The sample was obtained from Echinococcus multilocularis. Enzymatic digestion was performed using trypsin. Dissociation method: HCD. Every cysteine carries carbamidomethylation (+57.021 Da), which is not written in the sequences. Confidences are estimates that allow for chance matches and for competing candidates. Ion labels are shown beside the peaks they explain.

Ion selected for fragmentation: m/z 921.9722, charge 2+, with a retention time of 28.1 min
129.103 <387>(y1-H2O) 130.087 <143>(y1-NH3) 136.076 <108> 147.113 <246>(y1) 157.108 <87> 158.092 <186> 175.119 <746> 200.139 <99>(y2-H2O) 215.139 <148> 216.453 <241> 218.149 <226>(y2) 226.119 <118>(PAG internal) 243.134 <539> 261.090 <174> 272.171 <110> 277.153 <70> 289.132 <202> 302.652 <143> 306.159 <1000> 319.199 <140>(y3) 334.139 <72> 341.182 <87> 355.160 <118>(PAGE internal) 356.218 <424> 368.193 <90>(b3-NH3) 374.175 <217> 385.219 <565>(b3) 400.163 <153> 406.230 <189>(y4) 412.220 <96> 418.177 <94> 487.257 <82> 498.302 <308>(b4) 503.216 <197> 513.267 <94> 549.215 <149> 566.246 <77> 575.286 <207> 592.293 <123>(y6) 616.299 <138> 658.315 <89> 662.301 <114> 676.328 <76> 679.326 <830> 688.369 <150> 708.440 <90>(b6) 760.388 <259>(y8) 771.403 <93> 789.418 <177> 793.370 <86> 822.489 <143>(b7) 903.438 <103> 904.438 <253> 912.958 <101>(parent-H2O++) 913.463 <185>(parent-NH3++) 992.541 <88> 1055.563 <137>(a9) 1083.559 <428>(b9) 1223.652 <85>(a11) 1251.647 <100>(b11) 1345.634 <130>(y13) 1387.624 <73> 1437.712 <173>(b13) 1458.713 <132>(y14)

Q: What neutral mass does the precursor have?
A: 1841.930 Da. Working: subtract the proton mass 1.00728 from the m/z, then multiply by 2.

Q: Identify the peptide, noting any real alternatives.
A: RLDLPLNTCPAGESTAK [near certain]

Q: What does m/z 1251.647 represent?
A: m/z 1251.647 is b11: the first 11 residues (RLDLPLNTCPA), charge 1+.